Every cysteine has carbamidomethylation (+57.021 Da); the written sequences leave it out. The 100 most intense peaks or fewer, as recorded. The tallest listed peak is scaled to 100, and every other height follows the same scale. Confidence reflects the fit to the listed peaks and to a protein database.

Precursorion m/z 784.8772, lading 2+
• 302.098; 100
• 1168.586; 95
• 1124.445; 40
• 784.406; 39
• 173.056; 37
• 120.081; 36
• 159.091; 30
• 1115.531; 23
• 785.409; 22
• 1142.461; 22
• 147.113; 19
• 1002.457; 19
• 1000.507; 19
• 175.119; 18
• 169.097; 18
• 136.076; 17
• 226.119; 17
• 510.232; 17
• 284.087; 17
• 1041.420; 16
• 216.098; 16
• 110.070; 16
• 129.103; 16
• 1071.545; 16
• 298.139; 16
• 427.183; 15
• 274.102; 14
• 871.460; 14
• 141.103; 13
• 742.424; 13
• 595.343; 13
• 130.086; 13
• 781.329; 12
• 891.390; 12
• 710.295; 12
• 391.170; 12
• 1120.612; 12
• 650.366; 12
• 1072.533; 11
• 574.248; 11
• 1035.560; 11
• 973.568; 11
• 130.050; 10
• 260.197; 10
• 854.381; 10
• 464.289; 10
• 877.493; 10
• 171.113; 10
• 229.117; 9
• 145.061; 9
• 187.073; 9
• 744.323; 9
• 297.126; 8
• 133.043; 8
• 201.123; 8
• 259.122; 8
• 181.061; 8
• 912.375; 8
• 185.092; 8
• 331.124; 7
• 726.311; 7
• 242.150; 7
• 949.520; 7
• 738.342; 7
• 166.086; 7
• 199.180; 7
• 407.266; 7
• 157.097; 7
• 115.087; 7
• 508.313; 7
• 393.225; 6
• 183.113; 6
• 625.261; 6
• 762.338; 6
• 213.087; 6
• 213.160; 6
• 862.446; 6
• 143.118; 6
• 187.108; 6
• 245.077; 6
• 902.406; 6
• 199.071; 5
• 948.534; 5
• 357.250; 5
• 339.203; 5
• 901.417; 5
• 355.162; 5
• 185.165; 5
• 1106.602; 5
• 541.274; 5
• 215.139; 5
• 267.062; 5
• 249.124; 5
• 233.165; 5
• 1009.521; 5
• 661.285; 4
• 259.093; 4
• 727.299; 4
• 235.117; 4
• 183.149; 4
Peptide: DGEVPAEEFSTFIK
P(correct): 99%
Also possible: -
Formula: C71H105N15O25 | Mass error: -0.5 ppm | Bonds covered: 11 of 13 | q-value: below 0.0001 | Neutral mass: 1567.740 Da | Order not fixed by the main ion series: D1-G2, E8-F9
What each peak is: 120.081 immonium F, 129.103 y1-H2O, 130.086 y1-NH3, 145.061 a2, 147.113 y1, 173.056 b2, 260.197 y2, 274.102 a3, 284.087 b3-H2O, 298.139 int. PAE, 302.098 b3, 407.266 y3, 427.183 int. PAEE, 508.313 y4, 574.248 int. PAEEF, 595.343 y5, 661.285 int. PAEEFS, 871.460 y7, 1000.507 y8, 1071.545 y9, 1168.586 y10

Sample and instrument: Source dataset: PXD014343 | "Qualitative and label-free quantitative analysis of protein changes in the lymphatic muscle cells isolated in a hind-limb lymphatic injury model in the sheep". Taxon: Ovis aries. Experimental condition: material: primary lymphatic muscle cells (cultured); medium: DMEM high glucose with 10% fetal bovine serum; pooling: cells pooled from three sheep by leg of origin. For digestion, trypsin was used. MS/MS acquired on Q Exactive.